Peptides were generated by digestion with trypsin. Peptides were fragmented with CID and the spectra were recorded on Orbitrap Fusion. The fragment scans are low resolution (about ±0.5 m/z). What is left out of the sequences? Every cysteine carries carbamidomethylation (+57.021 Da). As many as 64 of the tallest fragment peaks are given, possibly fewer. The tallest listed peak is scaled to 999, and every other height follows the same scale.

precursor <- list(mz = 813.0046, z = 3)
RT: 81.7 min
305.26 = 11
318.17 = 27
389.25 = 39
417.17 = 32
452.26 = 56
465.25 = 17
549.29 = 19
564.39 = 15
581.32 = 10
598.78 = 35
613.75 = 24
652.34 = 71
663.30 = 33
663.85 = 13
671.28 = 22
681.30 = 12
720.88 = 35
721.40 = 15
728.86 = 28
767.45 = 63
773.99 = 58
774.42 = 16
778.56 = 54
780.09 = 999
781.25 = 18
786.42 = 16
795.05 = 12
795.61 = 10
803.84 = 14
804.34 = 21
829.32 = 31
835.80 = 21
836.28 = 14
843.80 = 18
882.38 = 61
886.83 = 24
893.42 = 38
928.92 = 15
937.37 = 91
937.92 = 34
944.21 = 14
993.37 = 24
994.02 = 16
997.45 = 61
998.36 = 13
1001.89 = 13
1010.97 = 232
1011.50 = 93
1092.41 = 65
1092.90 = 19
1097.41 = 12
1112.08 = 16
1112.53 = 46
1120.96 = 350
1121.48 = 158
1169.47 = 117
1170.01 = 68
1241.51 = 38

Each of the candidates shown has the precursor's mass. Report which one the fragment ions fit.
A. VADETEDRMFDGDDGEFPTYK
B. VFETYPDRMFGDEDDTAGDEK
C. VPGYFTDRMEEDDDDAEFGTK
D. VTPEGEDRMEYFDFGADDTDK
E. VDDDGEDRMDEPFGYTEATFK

C, namely VPGYFTDRMEEDDDDAEFGTK.

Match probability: 99%
Annotation: 389.25 a4 | 417.17 b4 | 452.26 y4 | 598.78 b10++ | 652.34 y6 | 663.30 b11++ | 720.88 b12++ | 767.45 y7 | 778.56 b13++ | 780.09 y20+++ | 829.32 y14++ | 835.80 b14++ | 882.38 y8 | 886.83 y15++ | 893.42 b15++ | 937.37 y16++ | 993.37 b17++ | 997.45 y9 | 998.36 y9 isotope | 1010.97 y17++ | 1092.41 y18++ | 1112.53 y10 | 1120.96 y19++ | 1169.47 y20++ | 1241.51 y11